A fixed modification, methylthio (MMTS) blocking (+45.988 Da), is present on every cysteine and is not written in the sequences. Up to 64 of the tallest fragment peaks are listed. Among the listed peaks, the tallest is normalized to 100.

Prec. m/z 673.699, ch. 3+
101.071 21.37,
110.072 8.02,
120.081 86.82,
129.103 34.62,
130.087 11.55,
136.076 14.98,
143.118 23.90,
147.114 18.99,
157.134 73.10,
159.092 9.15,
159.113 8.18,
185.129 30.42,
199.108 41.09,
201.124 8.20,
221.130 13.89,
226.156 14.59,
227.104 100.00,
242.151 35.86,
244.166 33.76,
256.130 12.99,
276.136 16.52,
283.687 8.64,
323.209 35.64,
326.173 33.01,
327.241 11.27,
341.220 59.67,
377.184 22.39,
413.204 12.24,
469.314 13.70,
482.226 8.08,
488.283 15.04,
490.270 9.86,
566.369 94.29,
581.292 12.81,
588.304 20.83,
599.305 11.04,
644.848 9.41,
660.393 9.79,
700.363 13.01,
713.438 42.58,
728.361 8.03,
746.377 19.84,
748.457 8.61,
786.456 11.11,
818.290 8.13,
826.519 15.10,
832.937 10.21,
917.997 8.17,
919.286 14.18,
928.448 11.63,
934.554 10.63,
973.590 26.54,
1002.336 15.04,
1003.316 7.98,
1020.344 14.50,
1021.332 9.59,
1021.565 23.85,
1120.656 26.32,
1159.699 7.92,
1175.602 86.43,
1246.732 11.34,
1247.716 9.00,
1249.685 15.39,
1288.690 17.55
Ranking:
#1 ALGITFQLPEMDKVDITK	highly likely, 90%
Modified residues: none | Explained intensity: 35% | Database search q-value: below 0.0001 | From protein: Mitochondrial inner membrane i-AAA protease supercomplex subunit YME1 (YME1, P32795) | Location: 568-585 | Organism: Saccharomyces cerevisiae | Order not fixed by the main ion series: A1-L2, T5-Q7, P9-T17
Annotation:
101.071 21.37 "imm(Q)",
110.072 8.02 "?",
120.081 86.82 "imm(F)",
129.103 34.62 "y1-H2O",
130.087 11.55 "y1-NH3",
136.076 14.98 "?",
143.118 23.90 "?",
147.114 18.99 "y1",
157.134 73.10 "a2",
159.092 9.15 "?",
159.113 8.18 "?",
185.129 30.42 "b2",
199.108 41.09 "?",
201.124 8.20 "?",
221.130 13.89 "?",
226.156 14.59 "?",
227.104 100.00 "?",
242.151 35.86 "b3",
244.166 33.76 "?",
256.130 12.99 "?",
276.136 16.52 "?",
283.687 8.64 "?",
323.209 35.64 "?",
326.173 33.01 "?",
327.241 11.27 "?",
341.220 59.67 "?",
377.184 22.39 "internal-TFQ",
413.204 12.24 "?",
469.314 13.70 "?",
482.226 8.08 "?",
488.283 15.04 "?",
490.270 9.86 "internal-ITFQ",
566.369 94.29 "?",
581.292 12.81 "?",
588.304 20.83 "y10 2+",
599.305 11.04 "?",
644.848 9.41 "y11 2+",
660.393 9.79 "?",
700.363 13.01 "y12-NH3 2+",
713.438 42.58 "?",
728.361 8.03 "?",
746.377 19.84 "?",
748.457 8.61 "?",
786.456 11.11 "?",
818.290 8.13 "?",
826.519 15.10 "?",
832.937 10.21 "y14 2+",
917.997 8.17 "y16 2+",
919.286 14.18 "?",
928.448 11.63 "?",
934.554 10.63 "?",
973.590 26.54 "?",
1002.336 15.04 "?",
1003.316 7.98 "?",
1020.344 14.50 "?",
1021.332 9.59 "?",
1021.565 23.85 "?",
1120.656 26.32 "?",
1159.699 7.92 "?",
1175.602 86.43 "y10",
1246.732 11.34 "?",
1247.716 9.00 "?",
1249.685 15.39 "?",
1288.690 17.55 "y11"

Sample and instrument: The biological material was derived from Saccharomyces cerevisiae. Experimental condition: material: mitochondria; method: Orbitrap Exploris 480, DDA positive mode. Digestion protease: trypsin.